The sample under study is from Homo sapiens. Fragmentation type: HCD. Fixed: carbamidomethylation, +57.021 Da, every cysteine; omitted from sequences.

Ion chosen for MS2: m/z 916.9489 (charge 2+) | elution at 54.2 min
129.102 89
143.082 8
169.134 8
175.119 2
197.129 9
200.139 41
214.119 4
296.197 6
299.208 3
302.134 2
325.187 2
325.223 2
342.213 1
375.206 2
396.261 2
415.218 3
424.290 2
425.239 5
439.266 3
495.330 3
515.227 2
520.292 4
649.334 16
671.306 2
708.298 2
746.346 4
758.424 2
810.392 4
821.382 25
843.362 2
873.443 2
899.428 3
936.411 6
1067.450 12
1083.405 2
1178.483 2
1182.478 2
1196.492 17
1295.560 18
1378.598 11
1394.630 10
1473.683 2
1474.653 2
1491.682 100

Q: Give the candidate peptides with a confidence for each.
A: (+43.01)-VAKPVVEMDGDEMTRI, 99%

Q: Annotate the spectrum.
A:
143.082,b1
169.134,internal PV-CO
197.129,internal PV
200.139,internal AK
214.119,b2
296.197,internal PVV
325.187,b3-NH3
325.223,internal KPV
342.213,b3
396.261,internal AKPV
424.290,internal KPVV
425.239,internal PVVE
439.266,b4
520.292,y4
649.334,y5
671.306,internal PVVEMD
746.346,y13++
810.392,y14++
821.382,y7
936.411,y8
1067.450,y9
1178.483,y10-H2O
1196.492,y10
1295.560,y11
1394.630,y12
1473.683,y13-H2O
1474.653,y13-NH3
1491.682,y13

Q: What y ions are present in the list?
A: y4, y5, y7, y8, y9, y10, y11, y12, y13 and y14.

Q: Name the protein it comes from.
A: Isocitrate dehydrogenase [NADP], mitochondrial (IDH2, P48735), residues 46 to 61.